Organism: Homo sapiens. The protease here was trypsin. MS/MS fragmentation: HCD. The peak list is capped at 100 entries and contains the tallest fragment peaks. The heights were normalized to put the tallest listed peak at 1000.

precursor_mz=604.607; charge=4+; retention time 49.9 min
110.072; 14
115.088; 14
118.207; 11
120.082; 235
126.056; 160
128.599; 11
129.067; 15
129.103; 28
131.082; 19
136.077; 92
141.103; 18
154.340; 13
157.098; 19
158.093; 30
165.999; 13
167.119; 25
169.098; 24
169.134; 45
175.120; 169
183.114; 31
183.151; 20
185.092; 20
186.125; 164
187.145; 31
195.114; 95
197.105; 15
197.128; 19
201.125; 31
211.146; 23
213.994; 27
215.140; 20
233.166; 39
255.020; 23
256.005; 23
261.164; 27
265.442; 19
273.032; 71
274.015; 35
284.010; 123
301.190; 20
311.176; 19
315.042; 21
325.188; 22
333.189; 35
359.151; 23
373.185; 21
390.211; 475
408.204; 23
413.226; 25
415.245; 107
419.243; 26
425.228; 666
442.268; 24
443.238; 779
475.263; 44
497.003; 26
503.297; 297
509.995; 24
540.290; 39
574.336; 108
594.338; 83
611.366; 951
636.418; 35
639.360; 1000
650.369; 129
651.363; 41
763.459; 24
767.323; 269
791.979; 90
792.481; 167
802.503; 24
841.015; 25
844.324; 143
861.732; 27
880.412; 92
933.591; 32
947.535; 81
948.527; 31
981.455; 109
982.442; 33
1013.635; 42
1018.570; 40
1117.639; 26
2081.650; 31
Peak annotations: 175.120 y(1) +R | 333.189 y(3) +SA | 390.211 y(4) +G | 503.297 y(5) +L | 650.369 y(6) +F | 947.535 y(9) +PSL | 1018.570 y(10) +A | 1117.639 y(11) +V | 791.979 y(15)^2 | 443.238 b(5) | 540.290 b(6) +P | 639.360 b(7) +V | 158.093 y(1)-NH3 | 373.185 y(4)-NH3 | 197.105 b(2)-NH3 | 425.228 b(5)-H2O | 311.176 b(7)-H2O^2 | 415.245 a(5) | 611.366 a(7) | 129.067 int(GA) | 141.103 int(AP-CO) | 157.098 int(SP-CO) | 167.119 int(PP-CO) | 169.098 int(AP) | 169.134 int(PV-CO) | 183.114 int(SL-H2O) | 183.151 int(PL-CO) | 185.092 int(SP) | 195.114 int(PP) | 197.128 int(PV) | 201.125 int(SL) | 211.146 int(PL) | 636.418 int(PLVRVA) | 120.082 F immonium | 792.481 y(15)^2 13C
Proposed peptides:
1. RGAASPVPPPLVRVAPSLFLGSAR - 99%
Mods: none
Elemental formula: C110H183N33O28
Calculated mass: 2414.3910 Da
Intensity explained: 71%
Order not fixed by the main ion series: R1-S5, P10-R13, P16-L18, S22-A23